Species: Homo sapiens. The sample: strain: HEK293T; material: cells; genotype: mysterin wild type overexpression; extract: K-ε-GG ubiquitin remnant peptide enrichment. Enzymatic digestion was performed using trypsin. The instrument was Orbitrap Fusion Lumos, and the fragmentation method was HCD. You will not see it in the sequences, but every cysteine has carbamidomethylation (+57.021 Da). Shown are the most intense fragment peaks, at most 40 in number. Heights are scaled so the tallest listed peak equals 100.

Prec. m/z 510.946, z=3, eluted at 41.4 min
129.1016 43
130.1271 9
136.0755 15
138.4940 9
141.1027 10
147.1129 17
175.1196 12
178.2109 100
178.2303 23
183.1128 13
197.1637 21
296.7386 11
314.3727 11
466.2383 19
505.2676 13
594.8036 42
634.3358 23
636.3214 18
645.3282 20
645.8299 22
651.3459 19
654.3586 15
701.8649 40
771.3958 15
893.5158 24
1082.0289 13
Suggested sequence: KIEK[+114.0429]FHSQLMR
Chance of being right: 99%
Alternative assignments: none found
Modifications: a diglycine remnant of ubiquitin on K4
Elemental formula: C67H111N21O18S
Bond coverage: 5 of 10
From protein: Signal recognition particle 9 kDa protein (SRP9, P49458)
Location: 61-71
Precursor neutral mass: 1529.816 Da
Fragment annotation:
175.1196 y1
505.2676 precursor-NH3^3+
634.3358 y5
636.3214 y9-H2O^2+
645.3282 y9^2+
645.8299 y9^2+ isotope
701.8649 y10^2+
771.3958 y6